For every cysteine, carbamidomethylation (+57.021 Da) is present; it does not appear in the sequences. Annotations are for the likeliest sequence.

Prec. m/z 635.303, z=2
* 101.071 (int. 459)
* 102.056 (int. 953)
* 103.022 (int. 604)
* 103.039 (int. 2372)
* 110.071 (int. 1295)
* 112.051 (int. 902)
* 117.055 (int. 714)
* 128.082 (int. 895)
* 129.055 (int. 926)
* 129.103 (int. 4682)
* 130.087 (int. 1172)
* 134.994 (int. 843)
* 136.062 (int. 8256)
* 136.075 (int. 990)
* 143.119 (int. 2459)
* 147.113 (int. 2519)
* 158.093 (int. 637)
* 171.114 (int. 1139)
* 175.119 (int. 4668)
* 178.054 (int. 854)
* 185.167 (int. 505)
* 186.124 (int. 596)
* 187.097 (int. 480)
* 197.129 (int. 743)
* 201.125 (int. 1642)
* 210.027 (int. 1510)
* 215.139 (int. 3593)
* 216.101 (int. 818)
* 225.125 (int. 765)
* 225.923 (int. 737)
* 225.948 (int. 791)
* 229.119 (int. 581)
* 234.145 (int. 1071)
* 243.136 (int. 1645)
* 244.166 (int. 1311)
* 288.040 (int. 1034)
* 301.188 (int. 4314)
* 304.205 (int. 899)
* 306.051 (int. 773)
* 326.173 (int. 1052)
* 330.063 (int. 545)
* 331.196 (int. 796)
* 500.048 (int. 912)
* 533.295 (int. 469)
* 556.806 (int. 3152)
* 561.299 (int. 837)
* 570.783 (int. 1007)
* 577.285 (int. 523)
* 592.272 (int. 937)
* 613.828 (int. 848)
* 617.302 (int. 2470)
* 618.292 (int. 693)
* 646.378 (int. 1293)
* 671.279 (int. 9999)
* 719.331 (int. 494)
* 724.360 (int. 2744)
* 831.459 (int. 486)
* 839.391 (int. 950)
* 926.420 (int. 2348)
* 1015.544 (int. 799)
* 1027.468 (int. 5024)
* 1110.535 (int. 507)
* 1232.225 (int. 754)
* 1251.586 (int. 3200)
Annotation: 175.119 (y1), 561.299 (y4), 724.360 (y5), 839.391 (y6), 926.420 (y7), 1027.468 (y8), 570.783 (y9^2), 243.136 (b2), 158.093 (y1-17), 225.125 (b2-18), 326.173 (b3-18), 102.056 (a1), 215.139 (a2), 136.075 (imm(Y))
Suggested sequence: ELTSDYKEER, 99%
Modified residues: none; Elemental formula: C53H84N14O22; Intensity explained: 26%; Cleavages seen: 7 of 9; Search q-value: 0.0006; Taxon: Saccharomyces cerevisiae; Observed mass: 1268.591 Da; Residues whose order the peaks leave open: K7-E9

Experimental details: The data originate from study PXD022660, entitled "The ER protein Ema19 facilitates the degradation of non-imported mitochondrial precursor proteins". The study covers Chlamydomonas reinhardtii and Saccharomyces cerevisiae. Sample conditions: material: cell lysate; medium: full medium with 2% glucose; extract: GFP-Trap co-immunoprecipitation, on-bead tryptic digest. Proteins were cut into peptides with trypsin. For these measurements the instrument was Q Exactive HF. Fragment peaks have been charge-reduced to 1+ wherever their charge could be determined.